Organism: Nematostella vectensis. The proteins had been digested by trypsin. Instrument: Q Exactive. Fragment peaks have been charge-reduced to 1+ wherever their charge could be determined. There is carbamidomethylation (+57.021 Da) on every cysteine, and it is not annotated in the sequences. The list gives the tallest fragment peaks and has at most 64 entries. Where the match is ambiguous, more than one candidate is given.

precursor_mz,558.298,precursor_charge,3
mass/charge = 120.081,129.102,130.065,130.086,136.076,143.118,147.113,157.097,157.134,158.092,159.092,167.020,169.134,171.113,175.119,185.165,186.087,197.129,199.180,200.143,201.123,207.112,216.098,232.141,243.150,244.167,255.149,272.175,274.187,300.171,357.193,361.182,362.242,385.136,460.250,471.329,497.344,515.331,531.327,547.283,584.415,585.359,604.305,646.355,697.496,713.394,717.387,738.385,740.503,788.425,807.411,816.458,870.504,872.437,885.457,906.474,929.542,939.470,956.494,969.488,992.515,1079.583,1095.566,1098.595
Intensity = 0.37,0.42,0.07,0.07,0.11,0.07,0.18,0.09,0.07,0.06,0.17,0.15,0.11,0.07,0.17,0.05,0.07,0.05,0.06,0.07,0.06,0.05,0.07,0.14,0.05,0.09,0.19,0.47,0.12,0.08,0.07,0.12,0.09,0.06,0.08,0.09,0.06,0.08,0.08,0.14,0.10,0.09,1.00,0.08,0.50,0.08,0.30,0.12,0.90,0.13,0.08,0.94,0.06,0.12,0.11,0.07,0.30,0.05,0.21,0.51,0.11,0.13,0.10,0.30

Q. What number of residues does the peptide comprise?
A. Number of residues: 16.

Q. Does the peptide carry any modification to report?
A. No, nothing to report.

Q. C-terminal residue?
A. That is arginine (R).

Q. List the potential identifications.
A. KNNQPVGFALGSVEGR
Conf.: very strong, 99%

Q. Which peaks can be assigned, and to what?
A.
  604.31 y6+
  120.08 imm. F
  717.39 y7+
  956.49 b9+
  175.12 y1+
  547.28 y5+
  232.14 y2+
  788.43 y8+
  738.39 b7+
  361.18 y3+
  992.52 y10+
  885.46 b8+
  460.25 y4+
  158.09 y1-NH3+
  939.47 b9-NH3+

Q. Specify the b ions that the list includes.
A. b7, b8 and b9.